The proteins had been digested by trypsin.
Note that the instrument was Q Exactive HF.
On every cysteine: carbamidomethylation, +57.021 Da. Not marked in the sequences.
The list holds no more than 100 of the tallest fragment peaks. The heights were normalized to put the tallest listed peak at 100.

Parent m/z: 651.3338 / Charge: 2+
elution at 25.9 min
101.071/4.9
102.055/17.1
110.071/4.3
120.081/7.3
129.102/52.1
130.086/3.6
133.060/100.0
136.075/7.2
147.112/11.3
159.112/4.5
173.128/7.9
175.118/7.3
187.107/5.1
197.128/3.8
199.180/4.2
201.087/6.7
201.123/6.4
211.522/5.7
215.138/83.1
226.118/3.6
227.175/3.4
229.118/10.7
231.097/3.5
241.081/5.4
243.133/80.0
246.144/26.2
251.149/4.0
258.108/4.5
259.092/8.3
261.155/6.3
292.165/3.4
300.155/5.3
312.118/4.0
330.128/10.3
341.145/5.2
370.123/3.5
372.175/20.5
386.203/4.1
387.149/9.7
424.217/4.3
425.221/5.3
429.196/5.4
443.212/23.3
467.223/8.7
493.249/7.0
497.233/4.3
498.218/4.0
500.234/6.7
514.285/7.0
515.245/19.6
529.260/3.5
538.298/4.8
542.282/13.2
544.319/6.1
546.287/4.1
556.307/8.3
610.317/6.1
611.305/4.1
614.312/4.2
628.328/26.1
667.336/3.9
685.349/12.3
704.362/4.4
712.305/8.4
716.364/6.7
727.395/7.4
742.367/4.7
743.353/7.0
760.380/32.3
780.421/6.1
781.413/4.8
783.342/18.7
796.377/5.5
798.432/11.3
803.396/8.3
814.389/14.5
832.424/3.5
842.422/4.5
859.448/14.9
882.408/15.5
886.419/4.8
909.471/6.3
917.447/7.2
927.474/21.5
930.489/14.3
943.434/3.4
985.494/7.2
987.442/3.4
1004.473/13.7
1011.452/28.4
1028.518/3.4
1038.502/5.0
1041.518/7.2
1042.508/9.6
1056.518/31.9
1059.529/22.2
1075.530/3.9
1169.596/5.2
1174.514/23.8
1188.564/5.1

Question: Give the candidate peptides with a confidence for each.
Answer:
* LEEAVKQEELN 99%

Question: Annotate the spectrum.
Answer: 101.071 (Imm-Q), 102.055 (Imm-E), 133.060 (y1), 201.087 (internal EA), 215.138 (a2), 229.118 (y2-NH3), 231.097 (internal EE-CO), 241.081 (internal EE-H2O), 243.133 (b2), 246.144 (y2), 258.108 (internal QE), 259.092 (internal EE), 300.155 (internal EAV), 312.118 (internal EEA-H2O), 330.128 (internal EEA), 372.175 (b3), 386.203 (internal KQE), 387.149 (internal QEE), 429.196 (internal EEAV), 443.212 (b4), 500.234 (internal QEEL), 514.285 (a5), 515.245 (internal KQEE), 542.282 (b5), 742.367 (y6-H2O), 743.353 (y6-NH3), 760.380 (y6), 780.421 (b7-H2O), 781.413 (b7-NH3), 798.432 (b7), 842.422 (y7-NH3), 859.448 (y7), 909.471 (b8-H2O), 927.474 (b8), 930.489 (y8), 1028.518 (a9), 1038.502 (b9-H2O), 1041.518 (y9-H2O), 1042.508 (y9-NH3), 1056.518 (b9), 1059.529 (y9), 1169.596 (b10), 1188.564 (y10)

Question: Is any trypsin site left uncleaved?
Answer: The sequence shows 1: after K6.